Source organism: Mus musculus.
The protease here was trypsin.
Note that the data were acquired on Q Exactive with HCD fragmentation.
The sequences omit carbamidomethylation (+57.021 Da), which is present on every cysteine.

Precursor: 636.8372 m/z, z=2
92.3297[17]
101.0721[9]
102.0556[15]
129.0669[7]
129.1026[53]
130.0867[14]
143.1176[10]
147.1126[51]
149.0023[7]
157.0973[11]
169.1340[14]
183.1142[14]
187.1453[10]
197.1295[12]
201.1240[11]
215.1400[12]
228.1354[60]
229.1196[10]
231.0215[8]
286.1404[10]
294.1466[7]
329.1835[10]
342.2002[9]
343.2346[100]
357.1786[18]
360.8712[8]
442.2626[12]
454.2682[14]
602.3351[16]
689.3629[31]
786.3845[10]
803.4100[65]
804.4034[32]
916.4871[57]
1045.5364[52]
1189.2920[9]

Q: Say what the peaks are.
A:
| m/z | ion |
|---|---|
| 147.1126 | y1 |
| 343.2346 | y3 |
| 602.3351 | y5 |
| 689.3629 | y6 |
| 803.4100 | y7 |
| 916.4871 | y8 |
| 1045.5364 | y9 |
| 129.0669 | b2 |
| 228.1354 | b3 |
| 357.1786 | b4 |
| 129.1026 | y1-18 |
| 130.0867 | y1-17 |
| 454.2682 | y4-17 |
| 786.3845 | y7-17 |
| 101.0721 | a2 |
| 329.1835 | a4 |
| 157.0973 | internal GV |
| 169.1340 | internal PV-28 |
| 197.1295 | internal PV |
| 201.1240 | internal VE-28 |
| 229.1196 | internal VE |
| 286.1404 | internal GVE |
| 342.2002 | internal VEL |
| 102.0556 | imm E |

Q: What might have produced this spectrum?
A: AGVELNSMQPVK - 0.99

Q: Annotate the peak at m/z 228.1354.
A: That peak, m/z 228.1354, is b3: the first 3 residues (AGV), charge 1+.